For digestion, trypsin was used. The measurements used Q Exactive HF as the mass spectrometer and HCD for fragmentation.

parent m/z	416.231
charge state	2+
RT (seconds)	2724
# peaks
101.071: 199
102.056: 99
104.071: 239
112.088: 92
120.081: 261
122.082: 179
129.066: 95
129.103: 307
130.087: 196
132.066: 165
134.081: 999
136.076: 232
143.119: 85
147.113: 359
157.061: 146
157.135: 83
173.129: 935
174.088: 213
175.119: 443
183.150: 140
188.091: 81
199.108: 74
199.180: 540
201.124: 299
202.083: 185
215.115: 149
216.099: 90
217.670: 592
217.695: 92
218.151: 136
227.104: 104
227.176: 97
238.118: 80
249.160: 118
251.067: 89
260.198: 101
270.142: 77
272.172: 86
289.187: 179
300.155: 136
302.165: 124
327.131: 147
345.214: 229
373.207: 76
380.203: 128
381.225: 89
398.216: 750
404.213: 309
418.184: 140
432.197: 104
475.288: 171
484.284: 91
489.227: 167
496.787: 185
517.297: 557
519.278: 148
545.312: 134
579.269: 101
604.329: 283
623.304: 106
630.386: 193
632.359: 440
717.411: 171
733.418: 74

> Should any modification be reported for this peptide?
No, none to report.

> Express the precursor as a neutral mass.
In daltons, 830.447, from (m/z − 1.00728) × 2.

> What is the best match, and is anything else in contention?
NSIIDAAK - 99%

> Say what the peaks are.
y1 (147.113), y2 (218.151), y3 (289.187), y4 (404.213), y5 (517.297), y6 (630.386), y7 (717.411), b2 (202.083), y1-H2O (129.103), y1-NH3 (130.087), y2-NH3 (201.124), a2 (174.088), int(IDA) (300.155)

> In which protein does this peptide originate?
Meiosis regulator and mRNA stability factor 1 (MARF1, Q9Y4F3), residues 281 to 288.

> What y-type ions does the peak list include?
y1, y2, y3, y4, y5, y6 and y7.